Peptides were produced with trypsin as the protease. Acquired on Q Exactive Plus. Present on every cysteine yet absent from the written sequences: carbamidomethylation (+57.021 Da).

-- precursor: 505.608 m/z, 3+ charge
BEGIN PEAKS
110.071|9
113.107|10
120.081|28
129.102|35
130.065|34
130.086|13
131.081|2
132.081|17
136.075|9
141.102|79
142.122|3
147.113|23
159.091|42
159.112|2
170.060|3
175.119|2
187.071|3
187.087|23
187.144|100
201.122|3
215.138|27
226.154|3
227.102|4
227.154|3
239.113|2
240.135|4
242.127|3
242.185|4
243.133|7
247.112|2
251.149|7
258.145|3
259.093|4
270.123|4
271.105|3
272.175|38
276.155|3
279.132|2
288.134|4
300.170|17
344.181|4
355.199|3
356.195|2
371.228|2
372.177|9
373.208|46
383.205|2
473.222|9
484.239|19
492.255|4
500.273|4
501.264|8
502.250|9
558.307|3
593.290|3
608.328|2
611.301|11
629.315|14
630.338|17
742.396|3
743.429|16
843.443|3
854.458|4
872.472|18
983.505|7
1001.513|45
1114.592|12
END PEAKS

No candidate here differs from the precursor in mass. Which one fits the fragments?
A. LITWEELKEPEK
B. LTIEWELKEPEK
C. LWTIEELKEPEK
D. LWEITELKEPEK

C fits best.

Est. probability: 99%
Interpreted peaks: [(187.144, "int(TI-CO)"), (373.208, "y3"), (1001.513, "y8"), (159.091, "imm W"), (272.175, "a2"), (129.102, "y1-H2O"), (215.138, "int(TI)"), (147.113, "y1"), (484.239, "y4-H2O"), (872.472, "y7"), (300.170, "b2"), (743.429, "y6"), (130.086, "y1-NH3"), (1114.592, "y9"), (502.250, "y4"), (473.222, "int(TIEE)"), (372.177, "int(IEE)"), (501.264, "y8^2+"), (983.505, "y8-H2O"), (243.133, "int(IE)"), (270.123, "int(WT-H2O)"), (227.102, "int(EP)"), (492.255, "y8-H2O^2+"), (242.185, "int(LK)"), (500.273, "int(EELK)"), (344.181, "int(TIE)"), (854.458, "y7-H2O"), (288.134, "int(WT)"), (259.093, "int(EE)"), (355.199, "y3-H2O"), (258.145, "y2-H2O"), (276.155, "y2"), (383.205, "b3-H2O"), (608.328, "y10^2+"), (371.228, "int(ELK)")]